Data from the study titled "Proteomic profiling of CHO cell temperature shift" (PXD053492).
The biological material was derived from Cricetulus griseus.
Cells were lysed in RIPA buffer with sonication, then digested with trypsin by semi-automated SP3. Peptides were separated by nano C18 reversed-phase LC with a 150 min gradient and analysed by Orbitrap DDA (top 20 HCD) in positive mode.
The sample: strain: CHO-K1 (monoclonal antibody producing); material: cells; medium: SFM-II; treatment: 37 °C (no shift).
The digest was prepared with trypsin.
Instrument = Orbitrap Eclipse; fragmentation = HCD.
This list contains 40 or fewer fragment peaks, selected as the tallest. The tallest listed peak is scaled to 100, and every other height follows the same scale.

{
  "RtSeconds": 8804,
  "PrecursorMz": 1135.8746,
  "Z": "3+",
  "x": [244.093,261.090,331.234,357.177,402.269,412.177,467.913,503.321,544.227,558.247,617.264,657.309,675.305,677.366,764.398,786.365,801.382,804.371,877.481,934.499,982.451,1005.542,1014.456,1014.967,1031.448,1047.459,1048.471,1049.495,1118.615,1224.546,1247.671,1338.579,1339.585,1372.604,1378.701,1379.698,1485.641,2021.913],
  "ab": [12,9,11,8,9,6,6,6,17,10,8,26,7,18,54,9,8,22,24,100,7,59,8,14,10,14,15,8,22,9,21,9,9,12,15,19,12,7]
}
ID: AVDEELFNEYQFSVDQLMELAGLSCATAIAK (0.99)
Modified residues: none; Chemical formula: C150H233N35O51S2; Monoisotopic mass: 3404.6156 Da; Precursor error: -4.0 ppm; Share of listed intensity explained: 81%; Backbone bonds with an ion: 17 of 30; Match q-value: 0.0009; Source protein: NAD(P)H-hydrate epimerase (Naxe, A0A8C2MZF4); Protein positions: 61-91; Protein's organism: Cricetulus griseus; Precursor neutral mass: 3404.602 Da; Residues whose order the peaks leave open: A1-E5, N8-E9, Y10-Q11, S13-L17, C25-A26, I29-K31
Ion assignments: 244.093 [int NE], 261.090 [int ME], 331.234 [y3], 357.177 [int DQL], 402.269 [y4], 503.321 [y5], 544.227 [b5], 657.309 [b6], 677.366 [y7], 764.398 [y8], 786.365 [b7-H2O], 804.371 [b7], 877.481 [y9], 934.499 [y10], 1005.542 [y11], 1047.459 [b9], 1048.471 [b9 isotope], 1118.615 [y12], 1247.671 [y13], 1338.579 [b11], 1339.585 [b11 isotope], 1378.701 [y14], 1379.698 [y14 isotope], 1485.641 [b12]